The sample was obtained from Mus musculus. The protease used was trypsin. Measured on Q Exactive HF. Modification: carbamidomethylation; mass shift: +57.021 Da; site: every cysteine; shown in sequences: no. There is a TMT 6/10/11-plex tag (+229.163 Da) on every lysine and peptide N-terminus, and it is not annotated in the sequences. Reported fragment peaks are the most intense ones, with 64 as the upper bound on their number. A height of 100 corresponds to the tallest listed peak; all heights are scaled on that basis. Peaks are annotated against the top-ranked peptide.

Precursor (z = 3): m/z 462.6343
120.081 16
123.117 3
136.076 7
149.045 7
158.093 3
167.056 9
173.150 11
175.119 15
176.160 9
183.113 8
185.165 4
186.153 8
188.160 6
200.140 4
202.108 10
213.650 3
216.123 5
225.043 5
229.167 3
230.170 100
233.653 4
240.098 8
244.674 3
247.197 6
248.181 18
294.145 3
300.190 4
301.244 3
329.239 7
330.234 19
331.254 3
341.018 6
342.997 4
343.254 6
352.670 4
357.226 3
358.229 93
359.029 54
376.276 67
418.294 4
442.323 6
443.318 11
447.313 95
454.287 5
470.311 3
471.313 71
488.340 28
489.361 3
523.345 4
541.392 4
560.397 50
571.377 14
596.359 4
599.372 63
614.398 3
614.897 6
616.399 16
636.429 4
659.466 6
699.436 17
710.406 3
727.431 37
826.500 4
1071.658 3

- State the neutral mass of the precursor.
  M = (m/z − 1.00728) × 3 = 1384.881 Da.

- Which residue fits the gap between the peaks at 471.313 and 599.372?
  Subtraction gives 128.059, which matches the residue mass of glutamine (Q) (128.059).

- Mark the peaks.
  376.276 y1 +K | 447.313 y2 +A | 560.397 y3 +I | 659.466 y4 +V | 330.234 y4 2+ | 358.229 b1 +Q | 471.313 b2 +L | 599.372 b3 +Q | 727.431 b4 +Q | 826.500 b5 +V | 454.287 b2-NH3 | 710.406 b4-NH3 | 443.318 a2 | 571.377 a3 | 699.436 a4 | 230.170 intact tag

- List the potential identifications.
  QLQQVIAK
Match probability: 0.99

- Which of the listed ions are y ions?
  y1, y2, y3 and y4.